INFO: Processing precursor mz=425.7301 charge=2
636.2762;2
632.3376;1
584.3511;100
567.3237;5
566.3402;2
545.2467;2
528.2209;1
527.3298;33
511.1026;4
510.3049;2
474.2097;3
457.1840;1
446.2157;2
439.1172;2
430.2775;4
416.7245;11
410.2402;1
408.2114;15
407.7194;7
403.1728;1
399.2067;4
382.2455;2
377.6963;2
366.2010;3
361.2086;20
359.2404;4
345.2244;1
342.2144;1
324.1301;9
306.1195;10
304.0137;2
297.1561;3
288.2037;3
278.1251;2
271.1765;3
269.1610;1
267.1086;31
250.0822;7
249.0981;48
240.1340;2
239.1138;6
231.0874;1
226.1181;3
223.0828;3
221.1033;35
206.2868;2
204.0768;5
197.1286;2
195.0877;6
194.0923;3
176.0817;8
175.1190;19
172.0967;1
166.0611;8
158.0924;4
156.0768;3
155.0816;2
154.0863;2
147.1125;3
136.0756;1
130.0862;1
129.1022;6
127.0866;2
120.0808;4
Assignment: EHGPAAIR, very high
Modifications: none; Precursor mass error: -0.1 ppm; Protein: Arginase-2, mitochondrial (ARG2, P78540); Protein's organism: Homo sapiens; Termini: one end was not made by the enzyme
Peak assignments: y1 175.1190; y2 288.2037; y3 359.2404; y4 430.2775; y5 527.3298; y6 584.3511; y7^2 361.2086; b2 267.1086; b3 324.1301; y1-NH3 158.0924; y2-NH3 271.1765; y3-NH3 342.2144; y5-NH3 510.3049; y6-NH3 567.3237; b2-H2O 249.0981; b3-H2O 306.1195; b4-H2O 403.1728; b5-H2O 474.2097; b6-H2O 545.2467; a2 239.1138; p-H2O^2 416.7245; GP-CO internal 127.0866; GP internal 155.0816; HG internal 195.0877; GPA internal 226.1181; PAA internal 240.1340; GPAA internal 297.1561

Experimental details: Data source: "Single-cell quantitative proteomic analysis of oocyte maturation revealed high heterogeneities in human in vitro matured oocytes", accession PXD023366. Species of origin: Homo sapiens. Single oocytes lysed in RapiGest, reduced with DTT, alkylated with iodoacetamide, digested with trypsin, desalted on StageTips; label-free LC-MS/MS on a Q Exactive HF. Conditions of this sample: material: oocyte (single cell); time: germinal vesicle stage; treatment: none (immature). Proteolytic enzyme: trypsin. Recorded with HCD fragmentation (instrument: Q Exactive HF).